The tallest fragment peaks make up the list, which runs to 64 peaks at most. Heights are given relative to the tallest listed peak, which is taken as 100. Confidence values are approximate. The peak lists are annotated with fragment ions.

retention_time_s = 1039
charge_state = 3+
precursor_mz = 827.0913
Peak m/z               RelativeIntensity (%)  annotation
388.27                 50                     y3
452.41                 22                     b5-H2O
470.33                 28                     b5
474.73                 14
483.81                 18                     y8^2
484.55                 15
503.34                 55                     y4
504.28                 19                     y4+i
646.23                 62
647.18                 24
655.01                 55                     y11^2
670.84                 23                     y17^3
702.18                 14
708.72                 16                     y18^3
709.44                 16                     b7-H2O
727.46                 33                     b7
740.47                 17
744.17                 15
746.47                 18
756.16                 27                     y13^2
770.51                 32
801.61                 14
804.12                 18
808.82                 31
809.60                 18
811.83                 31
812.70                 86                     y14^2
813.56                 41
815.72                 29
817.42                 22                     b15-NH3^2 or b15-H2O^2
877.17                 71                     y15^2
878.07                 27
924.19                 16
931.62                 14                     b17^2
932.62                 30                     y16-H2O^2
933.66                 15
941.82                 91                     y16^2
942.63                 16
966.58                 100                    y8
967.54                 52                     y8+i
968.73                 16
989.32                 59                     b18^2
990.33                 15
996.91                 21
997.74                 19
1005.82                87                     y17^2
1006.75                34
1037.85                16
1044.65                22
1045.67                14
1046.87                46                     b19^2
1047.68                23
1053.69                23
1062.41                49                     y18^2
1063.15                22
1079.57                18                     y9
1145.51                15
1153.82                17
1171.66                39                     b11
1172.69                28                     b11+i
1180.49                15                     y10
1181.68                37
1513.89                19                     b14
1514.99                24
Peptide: ATALLKEKNSDQTIHPNDDVNR
Assignment confidence: 99%
Modified residues: none
Monoisotopic mass: 2478.2463 Da
Precursor error: +2.3 ppm
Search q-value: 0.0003
Protein: Fumarate hydratase class II (fumC, P07343)
Position in protein: 113-134
Neutral mass: 2478.252 Da
Order taken from the database: A1-L4, S10-D11, H15-N17, V20-R22

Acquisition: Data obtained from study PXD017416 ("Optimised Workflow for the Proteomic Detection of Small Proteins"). Sample source (organism): Bacillus subtilis subsp. subtilis str. 168. Conditions of this sample: strain: 168 trp+; material: cells (intracellular proteins); extract: Arg-C digest; method: LTQ Orbitrap Elite, CID. The peptide ions were fragmented by CID. Fragment m/z values are accurate only to about 0.5.